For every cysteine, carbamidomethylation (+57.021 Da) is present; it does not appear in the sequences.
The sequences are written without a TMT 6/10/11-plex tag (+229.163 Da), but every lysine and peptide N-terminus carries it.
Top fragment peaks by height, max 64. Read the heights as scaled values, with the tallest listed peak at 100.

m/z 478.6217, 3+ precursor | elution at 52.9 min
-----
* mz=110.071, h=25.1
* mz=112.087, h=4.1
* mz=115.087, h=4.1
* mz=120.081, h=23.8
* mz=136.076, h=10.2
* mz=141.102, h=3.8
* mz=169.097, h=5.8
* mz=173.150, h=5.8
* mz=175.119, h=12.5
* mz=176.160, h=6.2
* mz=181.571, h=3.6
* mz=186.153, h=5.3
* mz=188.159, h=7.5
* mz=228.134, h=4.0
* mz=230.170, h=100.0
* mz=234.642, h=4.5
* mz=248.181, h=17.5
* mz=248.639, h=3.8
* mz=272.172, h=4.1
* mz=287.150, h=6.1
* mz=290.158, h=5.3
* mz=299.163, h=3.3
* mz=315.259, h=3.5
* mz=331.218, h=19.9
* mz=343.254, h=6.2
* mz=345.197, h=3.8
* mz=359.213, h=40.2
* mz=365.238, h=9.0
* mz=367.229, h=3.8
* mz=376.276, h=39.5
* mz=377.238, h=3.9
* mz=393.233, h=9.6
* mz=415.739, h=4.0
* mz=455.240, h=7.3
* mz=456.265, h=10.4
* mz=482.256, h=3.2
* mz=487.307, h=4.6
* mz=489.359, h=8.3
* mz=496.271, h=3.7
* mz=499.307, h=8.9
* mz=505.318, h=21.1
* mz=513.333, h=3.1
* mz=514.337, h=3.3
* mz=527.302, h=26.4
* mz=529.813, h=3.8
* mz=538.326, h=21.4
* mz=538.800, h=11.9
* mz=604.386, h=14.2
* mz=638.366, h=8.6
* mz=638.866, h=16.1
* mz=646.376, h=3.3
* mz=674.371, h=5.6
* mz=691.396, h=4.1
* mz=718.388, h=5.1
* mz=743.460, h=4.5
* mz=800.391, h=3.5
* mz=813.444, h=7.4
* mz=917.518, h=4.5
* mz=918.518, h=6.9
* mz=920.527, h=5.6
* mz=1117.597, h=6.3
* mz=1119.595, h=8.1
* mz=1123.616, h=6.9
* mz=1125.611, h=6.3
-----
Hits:
1. EPAFRVEK | 0.99
Molecular formula: C60[13C]8H110N14[15N]2O17
Calculated mass: 1432.8444 Da
Error: -0.8 ppm
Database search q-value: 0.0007
Species: Mus musculus
Precursor neutral mass: 1432.843 Da
Stretches of unproven order: none
Peaks accounted for:
R-NH3 immonium: 112.087
F immonium: 120.081
cleaved tag: 230.170
a1: 331.218
b1: 359.213
y1: 376.276
b5 2+: 415.739
b2: 456.265
y2-H2O: 487.307
a3: 499.307
y2: 505.318
b3: 527.302
y7-NH3 2+: 529.813
y7 2+: 538.326
y3: 604.386
a4: 646.376
b4: 674.371
y4-NH3: 743.460
b5-NH3: 813.444

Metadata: The sample under study is from Mus musculus. Conditions of this sample: strain: C57BL/6J background; material: hippocampus; time: postnatal day 20; extract: total proteome (phospho-enrichment flow-through), high-pH reversed-phase fraction; tmt mix: 5 control and 5 Ndr1/2 double knockout hippocampi; fraction: high-pH fraction 4. Digestion: trypsin. MS instrument: Orbitrap Eclipse | fragmentation: HCD.